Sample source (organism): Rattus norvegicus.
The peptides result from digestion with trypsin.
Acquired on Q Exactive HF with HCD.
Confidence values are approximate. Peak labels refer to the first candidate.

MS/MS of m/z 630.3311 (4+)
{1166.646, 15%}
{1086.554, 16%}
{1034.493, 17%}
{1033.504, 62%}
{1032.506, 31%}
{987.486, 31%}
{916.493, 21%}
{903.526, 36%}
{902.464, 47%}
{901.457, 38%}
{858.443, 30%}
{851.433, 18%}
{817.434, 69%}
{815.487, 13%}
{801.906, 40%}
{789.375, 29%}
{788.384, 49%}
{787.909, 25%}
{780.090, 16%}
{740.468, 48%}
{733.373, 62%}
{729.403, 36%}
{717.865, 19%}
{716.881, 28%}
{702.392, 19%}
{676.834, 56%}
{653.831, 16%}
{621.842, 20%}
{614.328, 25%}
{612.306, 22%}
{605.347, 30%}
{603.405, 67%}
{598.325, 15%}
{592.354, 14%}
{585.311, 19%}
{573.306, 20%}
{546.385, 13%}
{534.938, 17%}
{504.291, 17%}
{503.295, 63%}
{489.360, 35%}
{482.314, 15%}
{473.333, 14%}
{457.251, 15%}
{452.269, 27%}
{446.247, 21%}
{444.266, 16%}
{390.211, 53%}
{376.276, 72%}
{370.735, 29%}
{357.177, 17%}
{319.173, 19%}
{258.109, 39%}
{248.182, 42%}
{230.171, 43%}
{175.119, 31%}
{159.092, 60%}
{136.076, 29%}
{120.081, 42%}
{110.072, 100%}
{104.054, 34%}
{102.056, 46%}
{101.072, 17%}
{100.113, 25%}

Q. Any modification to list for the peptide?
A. Yes, this peptide has a TMT 6/10/11-plex tag on the N-terminus.

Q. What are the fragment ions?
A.
y1: 175.119
y3: 319.173
y4: 390.211
y5: 503.295
y7: 817.434
y10: 1166.646
y12^2+: 716.881
b2: 444.266
b3: 573.306
b5: 729.403
b6: 858.443
b7: 987.486
b8: 1086.554
b9^2+: 612.306
b10^2+: 676.834
b11^2+: 733.373
b12^2+: 801.906
b12^3+: 534.938
b13^2+: 851.433
y6-NH3: 614.328
immonium Q: 101.072
immonium E: 102.056
immonium H: 110.072
immonium W: 159.092
cleaved tag: 230.171

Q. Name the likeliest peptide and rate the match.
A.
* [+229.1629]-DVEGVEEVHELHVWQLAGSR - 0.99

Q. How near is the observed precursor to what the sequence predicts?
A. theoretical_mz=630.3276; error=+5.5 ppm.

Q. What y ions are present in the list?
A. y1, y3, y4, y5, y7, y10 and y12.